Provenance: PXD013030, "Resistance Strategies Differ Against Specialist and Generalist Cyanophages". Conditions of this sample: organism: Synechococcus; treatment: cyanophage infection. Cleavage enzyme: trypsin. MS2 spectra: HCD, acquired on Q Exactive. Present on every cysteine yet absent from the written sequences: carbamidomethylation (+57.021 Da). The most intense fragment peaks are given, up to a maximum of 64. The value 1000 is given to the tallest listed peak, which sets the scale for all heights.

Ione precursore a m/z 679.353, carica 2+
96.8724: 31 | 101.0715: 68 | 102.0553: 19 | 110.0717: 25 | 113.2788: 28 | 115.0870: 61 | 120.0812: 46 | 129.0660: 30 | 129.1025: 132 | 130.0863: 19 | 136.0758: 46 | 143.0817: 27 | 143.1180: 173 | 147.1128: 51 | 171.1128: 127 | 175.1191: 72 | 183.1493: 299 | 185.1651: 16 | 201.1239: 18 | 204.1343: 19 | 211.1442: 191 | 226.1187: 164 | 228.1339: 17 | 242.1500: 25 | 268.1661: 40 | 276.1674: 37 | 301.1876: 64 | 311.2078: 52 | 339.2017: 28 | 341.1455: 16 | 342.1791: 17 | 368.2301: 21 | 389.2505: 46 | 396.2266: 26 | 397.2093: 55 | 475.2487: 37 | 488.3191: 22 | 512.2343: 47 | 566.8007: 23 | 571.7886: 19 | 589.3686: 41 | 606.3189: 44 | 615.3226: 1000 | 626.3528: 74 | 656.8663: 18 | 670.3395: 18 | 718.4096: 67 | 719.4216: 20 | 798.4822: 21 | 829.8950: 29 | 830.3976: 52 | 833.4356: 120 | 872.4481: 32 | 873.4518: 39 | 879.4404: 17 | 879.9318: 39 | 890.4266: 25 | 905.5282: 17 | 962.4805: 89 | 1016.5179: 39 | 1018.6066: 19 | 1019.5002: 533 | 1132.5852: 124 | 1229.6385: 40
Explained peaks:
mz,ion
175.12,y1
276.17,y2
389.25,y3
488.32,y4
589.37,y5
718.41,y6
833.44,y7
962.48,y8
1019.50,y9
1132.59,y10
566.80,y10 2+
1229.64,y11
615.32,y11 2+
129.07,b2
226.12,b3
339.20,b4
396.23,b5
606.32,y11-H2O 2+
101.07,a2
311.21,a4
368.23,a5
143.12,internal LG-CO
171.11,internal LG
183.15,internal PL-CO
201.12,internal TV
211.14,internal PL
268.17,internal PLG
397.21,internal PLGE
512.23,internal PLGED
102.06,imm E
Best candidate: GAPLGEDETVLTR (very strong, 99%)
Formula: C57H96N16O22 | Theoretical neutral mass: 1356.6885 Da | Matched intensity: 76% | Bond coverage: 11 of 12 | Order not fixed by the main ion series: G1-A2